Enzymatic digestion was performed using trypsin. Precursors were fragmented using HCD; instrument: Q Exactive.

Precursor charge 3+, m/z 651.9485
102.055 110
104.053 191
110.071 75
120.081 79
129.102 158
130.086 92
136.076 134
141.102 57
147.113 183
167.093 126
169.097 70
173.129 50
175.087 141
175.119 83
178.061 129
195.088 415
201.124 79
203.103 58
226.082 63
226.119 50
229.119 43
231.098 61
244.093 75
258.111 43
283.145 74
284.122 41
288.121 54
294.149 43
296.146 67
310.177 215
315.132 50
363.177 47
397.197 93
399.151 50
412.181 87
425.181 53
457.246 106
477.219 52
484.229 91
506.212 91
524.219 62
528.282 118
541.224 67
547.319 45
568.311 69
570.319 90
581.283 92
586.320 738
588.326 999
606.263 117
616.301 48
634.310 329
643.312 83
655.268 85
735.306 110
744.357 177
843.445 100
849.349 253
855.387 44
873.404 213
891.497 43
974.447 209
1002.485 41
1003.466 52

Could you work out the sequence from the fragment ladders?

Since the precursor at m/z 651.9485 has charge 3+, its neutral mass is 1952.824 Da.

For the y series, read from the C-terminus and start from water plus a proton (19.018):
y1 147.113: +128.095 = K
y2 310.177: +163.064 = Y
y3 457.246: +147.069 = F
y4 528.282: +71.036 = A
y5 643.312: +115.030 = D
y6 744.357: +101.045 = T
y7 873.404: +129.047 = E
y8 974.447: +101.043 = T
The whole peptide (MH+) lies 979.38 above the last y ion, matching unidentified residues

The b series is read from the N-terminus and starts from a proton (1.007):
b2 195.088: +194.081 = a gap that could be G + H
b4 363.177: +168.089 = a gap that could be A + P
b(n) 477.219: +114.042 = a gap consistent with N, or G + G
b(n) 606.263: +129.044 = E
b(n) 735.306: +129.043 = E
b(n) 849.349: +114.043 = N

The complement of y 974.447 lies 131.04 from b 849.349: M

Putting the steps together: <194.081><168.089><114.042>EENMTETDAFYK. This is not a full sequence.

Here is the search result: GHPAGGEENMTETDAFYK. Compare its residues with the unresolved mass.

Gap 194.081 -> GH (194.080)
Gap 168.089 -> PA (168.090)
Gap 114.042 -> GG (114.043)
Its calculated mass is 1952.821 Da, and the precursor gives 1952.824.

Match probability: 0.99
Peaks accounted for: 102.055 immonium E, 104.053 immonium M, 110.071 immonium H, 120.081 immonium F, 129.102 y(1)-H2O, 130.086 y(1)-NH3, 136.076 immonium Y, 147.113 y(1), 167.093 a(2), 195.088 b(2), 226.082 int(GGE-H2O), 226.119 int(PAG), 244.093 int(GGE), 288.121 int(TDA), 310.177 y(2), 315.132 int(AGGE), 363.177 b(4), 412.181 int(PAGGE), 425.181 b(9)(2+), 457.246 y(3), 477.219 b(6), 528.282 y(4), 541.224 b(11)(2+), 606.263 b(7), 643.312 y(5), 735.306 b(8), 744.357 y(6), 849.349 b(9), 855.387 y(7)-H2O, 873.404 y(7), 974.447 y(8)